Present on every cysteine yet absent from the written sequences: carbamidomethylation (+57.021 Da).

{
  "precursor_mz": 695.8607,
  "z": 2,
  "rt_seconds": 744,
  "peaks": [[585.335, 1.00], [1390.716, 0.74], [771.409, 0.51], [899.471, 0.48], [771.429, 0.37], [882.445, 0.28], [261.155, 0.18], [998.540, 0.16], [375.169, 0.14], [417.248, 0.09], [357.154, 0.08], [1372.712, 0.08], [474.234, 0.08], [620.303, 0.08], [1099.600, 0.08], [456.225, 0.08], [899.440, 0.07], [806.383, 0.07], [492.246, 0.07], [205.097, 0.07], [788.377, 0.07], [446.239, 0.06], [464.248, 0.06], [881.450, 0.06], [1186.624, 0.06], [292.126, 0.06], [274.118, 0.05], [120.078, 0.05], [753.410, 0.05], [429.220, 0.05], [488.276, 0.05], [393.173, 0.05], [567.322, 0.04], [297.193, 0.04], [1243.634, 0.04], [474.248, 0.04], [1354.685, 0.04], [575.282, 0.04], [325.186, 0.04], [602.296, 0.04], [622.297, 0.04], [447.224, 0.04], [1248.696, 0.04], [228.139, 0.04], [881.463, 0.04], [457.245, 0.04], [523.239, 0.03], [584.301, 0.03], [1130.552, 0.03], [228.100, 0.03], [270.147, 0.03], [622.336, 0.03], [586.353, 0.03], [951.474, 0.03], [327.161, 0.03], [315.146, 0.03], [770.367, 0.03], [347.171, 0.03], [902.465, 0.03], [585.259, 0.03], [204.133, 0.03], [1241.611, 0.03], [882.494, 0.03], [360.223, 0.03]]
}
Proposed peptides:
* FGSTVQWPAGVGGK (0.99)
Modified residues: none
Theoretical neutral mass: 1389.7041 Da
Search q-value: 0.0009
Observed mass: 1389.707 Da
Interpreted peaks: y2 at 204.133 | y3 at 261.155 | y4 at 360.223 | y5 at 417.248 | y6 at 488.276 | y7 at 585.335 | y8 at 771.409 | y9 at 899.471 | y10 at 998.540 | y11 at 1099.600 | y12 at 1186.624 | y13 at 1243.634 | y13^2+ at 622.336 | b2 at 205.097 | b3 at 292.126 | b4 at 393.173 | b5 at 492.246 | b6 at 620.303 | b7 at 806.383 | b11 at 1130.552 | y9-17 at 882.445 | b3-18 at 274.118 | b4-18 at 375.169 | b5-18 at 474.234 | b6-18 at 602.296 | b7-18 at 788.377 | a5 at 464.248 | p at 1390.716 | int. QW at 315.146 | int. PAGV at 325.186 | imm(F) at 120.078

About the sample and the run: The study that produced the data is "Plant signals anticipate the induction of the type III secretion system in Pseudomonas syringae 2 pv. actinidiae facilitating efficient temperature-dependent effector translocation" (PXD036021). organism=Pseudomonas syringae. Protease: trypsin. The data come from TripleTOF 5600.